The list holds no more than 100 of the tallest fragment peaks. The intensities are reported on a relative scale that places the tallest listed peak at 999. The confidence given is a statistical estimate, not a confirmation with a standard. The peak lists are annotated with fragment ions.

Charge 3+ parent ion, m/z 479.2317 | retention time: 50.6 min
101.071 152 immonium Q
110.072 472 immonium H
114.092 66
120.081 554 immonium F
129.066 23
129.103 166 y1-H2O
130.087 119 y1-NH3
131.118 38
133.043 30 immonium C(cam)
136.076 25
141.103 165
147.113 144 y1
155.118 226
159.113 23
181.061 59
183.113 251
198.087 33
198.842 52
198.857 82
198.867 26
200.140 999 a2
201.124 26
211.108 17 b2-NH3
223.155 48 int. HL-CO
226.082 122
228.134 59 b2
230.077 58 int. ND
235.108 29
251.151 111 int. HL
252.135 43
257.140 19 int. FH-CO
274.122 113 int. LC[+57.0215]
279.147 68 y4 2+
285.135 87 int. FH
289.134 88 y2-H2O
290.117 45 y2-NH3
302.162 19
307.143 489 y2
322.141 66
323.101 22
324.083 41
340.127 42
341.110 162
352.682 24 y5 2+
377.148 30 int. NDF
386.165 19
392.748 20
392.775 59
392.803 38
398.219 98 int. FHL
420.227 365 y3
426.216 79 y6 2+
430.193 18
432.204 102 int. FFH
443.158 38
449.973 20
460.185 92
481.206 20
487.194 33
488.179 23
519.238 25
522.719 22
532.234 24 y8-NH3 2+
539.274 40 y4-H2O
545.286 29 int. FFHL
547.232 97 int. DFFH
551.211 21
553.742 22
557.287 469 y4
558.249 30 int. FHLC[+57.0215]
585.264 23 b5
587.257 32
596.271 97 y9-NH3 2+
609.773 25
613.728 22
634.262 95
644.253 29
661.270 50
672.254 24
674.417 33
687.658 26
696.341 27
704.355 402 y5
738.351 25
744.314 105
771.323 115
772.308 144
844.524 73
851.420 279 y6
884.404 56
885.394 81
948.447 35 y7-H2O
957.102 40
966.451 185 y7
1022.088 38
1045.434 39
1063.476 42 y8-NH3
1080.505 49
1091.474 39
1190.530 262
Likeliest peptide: NIQNDFFHLC[+57.0215]K
Probability: 99%
Calculated monoisotopic mass: 1434.6714 Da | Precursor error: +1.3 ppm | Share of listed intensity explained: 64% | Bond coverage: 8 of 10 | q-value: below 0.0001

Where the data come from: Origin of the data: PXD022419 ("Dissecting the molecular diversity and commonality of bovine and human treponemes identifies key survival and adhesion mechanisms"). The sample: organism: Treponema phagedenis; material: cell pellet. Proteins were cut into peptides with trypsin. Instrument for these spectra: Q Exactive.